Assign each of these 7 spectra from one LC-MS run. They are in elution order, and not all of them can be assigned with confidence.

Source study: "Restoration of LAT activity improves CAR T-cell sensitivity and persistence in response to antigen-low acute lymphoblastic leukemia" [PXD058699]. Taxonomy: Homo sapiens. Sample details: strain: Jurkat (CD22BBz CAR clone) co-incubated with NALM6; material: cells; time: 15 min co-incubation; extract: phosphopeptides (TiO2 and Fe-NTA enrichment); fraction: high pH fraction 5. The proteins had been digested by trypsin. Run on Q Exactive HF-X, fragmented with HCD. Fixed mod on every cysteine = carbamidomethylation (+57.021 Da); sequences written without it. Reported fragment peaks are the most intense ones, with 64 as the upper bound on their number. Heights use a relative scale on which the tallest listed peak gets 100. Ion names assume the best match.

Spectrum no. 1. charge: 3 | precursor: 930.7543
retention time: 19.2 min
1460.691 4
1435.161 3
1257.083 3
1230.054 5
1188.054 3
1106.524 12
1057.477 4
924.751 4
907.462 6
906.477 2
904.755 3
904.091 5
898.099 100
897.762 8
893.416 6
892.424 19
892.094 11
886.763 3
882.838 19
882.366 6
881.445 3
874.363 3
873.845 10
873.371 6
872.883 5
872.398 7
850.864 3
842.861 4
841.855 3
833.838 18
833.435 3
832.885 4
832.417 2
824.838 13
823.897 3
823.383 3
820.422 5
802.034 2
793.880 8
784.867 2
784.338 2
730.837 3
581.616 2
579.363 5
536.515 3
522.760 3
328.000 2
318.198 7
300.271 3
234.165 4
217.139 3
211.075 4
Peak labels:
- 318.20: y2 +HR[+6.0201]
- 579.36: y4 +K[+4.0251]E
- 842.86: y14^2+
- 234.17: b2 +AR[+6.0201]
- 1106.52: b10
- 1460.69: b13 +PQE
- 730.84: b13^2+
- 893.42: b16^2+ +TSH
- 820.42: y7-H3PO4
- 907.46: y8-H3PO4
- 522.76: y9-H3PO4^2+
- 793.88: y14-H3PO4^2+
- 1230.05: y22-H3PO4^2+
- 217.14: b2-NH3
- 1057.48: b20-H3PO4^2+
- 1188.05: b22-H3PO4^2+
- 898.10: precursor-H3PO4^3+
- 924.75: precursor-H2O^3+
ID: AR[+6.0201]PMEGSLEEPQETSHSGS[+79.9663]DK[+4.0251]EHR[+6.0201]
Confidence in the match: fair, 65%
Next best: AR[+6.0201]PMEGSLEEPQETSHS[+79.9663]GSDK[+4.0251]EHR[+6.0201], speculative, 20%

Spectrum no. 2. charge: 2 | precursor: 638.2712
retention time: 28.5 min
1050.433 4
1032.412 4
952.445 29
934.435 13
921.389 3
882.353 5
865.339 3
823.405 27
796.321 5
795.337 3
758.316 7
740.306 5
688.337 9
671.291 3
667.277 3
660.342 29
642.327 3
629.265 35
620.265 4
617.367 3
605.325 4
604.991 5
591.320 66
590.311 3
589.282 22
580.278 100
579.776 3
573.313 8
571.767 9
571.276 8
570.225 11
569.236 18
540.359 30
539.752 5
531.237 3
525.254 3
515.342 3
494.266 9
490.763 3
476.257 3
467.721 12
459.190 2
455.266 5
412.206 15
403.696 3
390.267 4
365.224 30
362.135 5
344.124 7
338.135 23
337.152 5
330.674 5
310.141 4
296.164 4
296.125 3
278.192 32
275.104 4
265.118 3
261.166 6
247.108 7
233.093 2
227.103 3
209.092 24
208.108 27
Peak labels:
- 278.19: y2 +PR[+6.0201]
- 365.22: y3 +S
- 494.27: y4 +E
- 591.32: y5 +P
- 296.16: y5^2+
- 758.32: y6 +S[+79.9663]
- 921.39: y7 +Y
- 1050.43: y8 +E
- 261.17: y2-NH3
- 476.26: y4-H2O
- 573.31: y5-H2O
- 660.34: y6-H3PO4
- 740.31: y6-H2O
- 330.67: y6-H3PO4^2+
- 823.41: y7-H3PO4
- 412.21: y7-H3PO4^2+
- 952.45: y8-H3PO4
- 1032.41: y8-H2O
- 525.25: y9-H3PO4^2+
- 208.11: b2-H2O
- 209.09: b2-NH3
- 337.15: b3-H2O
- 338.14: b3-NH3
- 589.28: precursor-H3PO4^2+
- 629.27: precursor-H2O^2+
- 227.10: internal-PE
ID: QPEYS[+79.9663]PESPR[+6.0201]
Confidence in the match: firm, 99%

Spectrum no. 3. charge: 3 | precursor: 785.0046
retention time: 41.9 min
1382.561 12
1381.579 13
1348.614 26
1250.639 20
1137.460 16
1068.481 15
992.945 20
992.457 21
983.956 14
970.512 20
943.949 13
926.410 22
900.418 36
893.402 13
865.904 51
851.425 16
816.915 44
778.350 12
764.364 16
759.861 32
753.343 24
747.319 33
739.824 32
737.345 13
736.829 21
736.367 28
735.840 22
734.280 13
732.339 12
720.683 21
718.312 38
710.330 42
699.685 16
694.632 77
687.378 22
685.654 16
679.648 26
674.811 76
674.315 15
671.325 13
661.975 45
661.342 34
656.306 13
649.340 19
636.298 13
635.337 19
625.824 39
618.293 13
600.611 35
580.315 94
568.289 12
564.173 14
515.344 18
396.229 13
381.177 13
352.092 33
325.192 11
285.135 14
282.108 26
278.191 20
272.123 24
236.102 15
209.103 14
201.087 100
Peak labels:
- 325.19: y3 +SGR[+6.0201]
- 396.23: y4 +A
- 580.32: y6 +PS
- 747.32: y7 +S[+79.9663]
- 1348.61: y13
- 674.81: y13^2+
- 710.33: y14^2+ +A
- 759.86: y15^2+ +V
- 865.90: y17^2+ +PD
- 694.63: y20^3+ +PSS[+79.9663]
- 718.31: y21^3+ +A
- 201.09: b2 +AE
- 272.12: b3 +A
- 649.34: y7-H3PO4
- 764.36: y8-H3PO4
- 893.40: y9-H3PO4
- 1250.64: y13-H3PO4
- 625.82: y13-H3PO4^2+
- 661.34: y14-H3PO4^2+
- 816.92: y17-H3PO4^2+
- 900.42: y18-H3PO4^2+
- 992.46: y20-H3PO4^2+
- 352.09: internal-PSS[+79.9663]
- 564.17: internal-PSS[+79.9663]PD
ID: AEAPSS[+79.9663]PDVAPAGK[+4.0251]EDS[+79.9663]PSASGR[+6.0201]
Confidence in the match: good, 95%

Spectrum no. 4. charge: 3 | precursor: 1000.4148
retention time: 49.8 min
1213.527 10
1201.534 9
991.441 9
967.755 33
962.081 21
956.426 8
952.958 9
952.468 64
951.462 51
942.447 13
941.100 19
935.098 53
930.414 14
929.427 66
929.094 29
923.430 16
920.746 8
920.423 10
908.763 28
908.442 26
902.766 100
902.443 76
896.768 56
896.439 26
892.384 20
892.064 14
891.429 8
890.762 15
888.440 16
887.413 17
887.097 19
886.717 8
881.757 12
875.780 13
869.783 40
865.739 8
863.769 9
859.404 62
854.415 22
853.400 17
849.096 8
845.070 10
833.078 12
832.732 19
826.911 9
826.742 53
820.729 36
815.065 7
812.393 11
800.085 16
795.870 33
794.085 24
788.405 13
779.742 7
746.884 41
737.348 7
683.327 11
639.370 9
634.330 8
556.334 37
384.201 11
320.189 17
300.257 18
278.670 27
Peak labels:
- 556.33: y4
- 278.67: y4^2+
- 737.35: y5 +T[+79.9663]
- 923.43: y7 +SV
- 683.33: y11^2+
- 795.87: y13^2+ +PQ
- 639.37: y5-H3PO4
- 320.19: y5-H3PO4^2+
- 634.33: y11-H3PO4^2+
- 746.88: y13-H3PO4^2+
- 967.76: precursor-H3PO4^3+
ID: S[+79.9663]GT[+79.9663]PPRQGSITS[+79.9663]PQANEQSVT[+79.9663]PQRR
Confidence in the match: speculative, 25%
Next best: SGT[+79.9663]PPRQGS[+79.9663]ITS[+79.9663]PQANEQSVT[+79.9663]PQRR, speculative, 15%; S[+79.9663]GTPPRQGS[+79.9663]ITS[+79.9663]PQANEQSVT[+79.9663]PQRR, speculative, 5%; SGT[+79.9663]PPRQGSIT[+79.9663]S[+79.9663]PQANEQSVT[+79.9663]PQRR, speculative, 5%

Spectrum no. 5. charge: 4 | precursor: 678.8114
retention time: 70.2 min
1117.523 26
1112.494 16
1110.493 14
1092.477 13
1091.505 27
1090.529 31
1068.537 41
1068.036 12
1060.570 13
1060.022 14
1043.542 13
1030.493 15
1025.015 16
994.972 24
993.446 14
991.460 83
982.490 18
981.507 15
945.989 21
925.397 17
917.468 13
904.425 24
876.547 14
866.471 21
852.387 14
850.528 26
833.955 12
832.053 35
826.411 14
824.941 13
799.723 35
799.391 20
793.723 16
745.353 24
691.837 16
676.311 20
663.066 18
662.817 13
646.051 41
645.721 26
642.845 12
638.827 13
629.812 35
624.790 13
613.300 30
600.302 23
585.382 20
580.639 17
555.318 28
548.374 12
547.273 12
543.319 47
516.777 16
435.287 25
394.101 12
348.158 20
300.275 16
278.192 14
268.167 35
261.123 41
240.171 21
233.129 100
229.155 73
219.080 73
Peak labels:
- 435.29: y4
- 548.37: y5 +L
- 876.55: y8 +SQL
- 1043.54: y9 +S[+79.9663]
- 691.84: y12^2+ +SHD
- 994.97: y18^2+
- 1030.49: y19^2+ +A
- 1117.52: y21^2+ +SS
- 745.35: y21^3+
- 832.05: y23^3+ +PY
- 219.08: b2 +M[+15.9949]A
- 642.85: y12-H3PO4^2+
- 917.47: y17-H3PO4^2+
- 945.99: y18-H3PO4^2+
- 981.51: y19-H3PO4^2+
- 1025.02: y20-H3PO4^2+
- 1068.54: y21-H3PO4^2+
- 662.82: precursor-CH4SO^4+
- 348.16: internal-PYS
- 663.07: precursor-CH4SO^4+ iso1
ID: M[+15.9949]APYSSAGPSHLDSHDS[+79.9663]SQLLNGLK[+4.0251]
Confidence in the match: fair, 80%
Next best: M[+15.9949]APYSSAGPSHLDS[+79.9663]HDSSQLLNGLK[+4.0251], speculative, 5%

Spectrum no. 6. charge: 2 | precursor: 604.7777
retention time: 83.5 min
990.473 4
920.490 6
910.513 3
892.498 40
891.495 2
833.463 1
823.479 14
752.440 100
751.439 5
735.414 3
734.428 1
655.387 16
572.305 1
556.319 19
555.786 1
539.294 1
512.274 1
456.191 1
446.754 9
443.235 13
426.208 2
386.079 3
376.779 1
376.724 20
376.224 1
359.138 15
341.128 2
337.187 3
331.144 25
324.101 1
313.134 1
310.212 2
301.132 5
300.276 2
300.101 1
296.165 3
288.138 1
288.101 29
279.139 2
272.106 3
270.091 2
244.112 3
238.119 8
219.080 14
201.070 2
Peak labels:
- 296.17: y2 +DR[+6.0201]
- 443.24: y3 +F
- 556.32: y4 +I
- 655.39: y5 +V
- 752.44: y6 +P
- 376.72: y6^2+
- 823.48: y7 +A
- 990.47: y8 +S[+79.9663]
- 219.08: b2 +SM
- 386.08: b3 +S[+79.9663]
- 279.14: y2-NH3
- 426.21: y3-NH3
- 539.29: y4-NH3
- 734.43: y6-H2O
- 735.41: y6-NH3
- 892.50: y8-H3PO4
- 446.75: y8-H3PO4^2+
- 512.27: y9-H3PO4^2+
- 201.07: b2-H2O
- 288.10: b3-H3PO4
- 359.14: b4-H3PO4
- 456.19: b5-H3PO4
- 555.79: precursor-H3PO4^2+
- 310.21: internal-PVI
- 572.31: internal-PVIFD
ID: SMS[+79.9663]APVIFDR[+6.0201]
Confidence in the match: firm, 99%

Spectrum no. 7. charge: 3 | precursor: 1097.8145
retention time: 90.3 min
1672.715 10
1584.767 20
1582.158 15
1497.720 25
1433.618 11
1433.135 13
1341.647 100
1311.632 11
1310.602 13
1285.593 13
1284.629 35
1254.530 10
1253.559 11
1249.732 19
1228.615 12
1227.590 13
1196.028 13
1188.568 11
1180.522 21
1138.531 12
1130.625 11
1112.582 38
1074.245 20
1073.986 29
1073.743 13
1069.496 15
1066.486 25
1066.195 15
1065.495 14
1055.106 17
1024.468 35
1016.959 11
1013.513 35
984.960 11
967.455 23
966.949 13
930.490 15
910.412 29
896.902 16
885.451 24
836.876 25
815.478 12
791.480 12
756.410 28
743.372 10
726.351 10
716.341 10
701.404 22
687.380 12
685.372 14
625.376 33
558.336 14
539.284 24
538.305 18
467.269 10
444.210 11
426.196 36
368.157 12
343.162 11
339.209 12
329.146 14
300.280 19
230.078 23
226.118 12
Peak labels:
- 339.21: y3 +GTR[+6.0201]
- 467.27: y4 +Q
- 538.31: y5 +A
- 685.37: y6 +F
- 756.41: y7 +A
- 885.45: y8 +E
- 1013.51: y9 +Q
- 1112.58: y10 +V
- 1227.59: y11 +D
- 1284.63: y12 +G
- 1341.65: y13 +G
- 1497.72: y15 +GV
- 1584.77: y16 +S
- 1310.60: y25^2+
- 1253.56: y24-NH3^2+
- 329.15: b4-H2O
- 230.08: internal-GGD
- 343.16: internal-DVQ
- 444.21: internal-QDSL
ID: STSAGST[+79.9663]PTHCPQDSLSGVGGDVQEAFAQGTR[+6.0201]
Confidence in the match: speculative, 25%
Next best: S[+79.9663]TSAGSTPTHCPQDSLSGVGGDVQEAFAQGTR[+6.0201], speculative, 20%; STS[+79.9663]AGSTPTHCPQDSLSGVGGDVQEAFAQGTR[+6.0201], speculative, 20%; ST[+79.9663]SAGSTPTHCPQDSLSGVGGDVQEAFAQGTR[+6.0201], speculative, 10%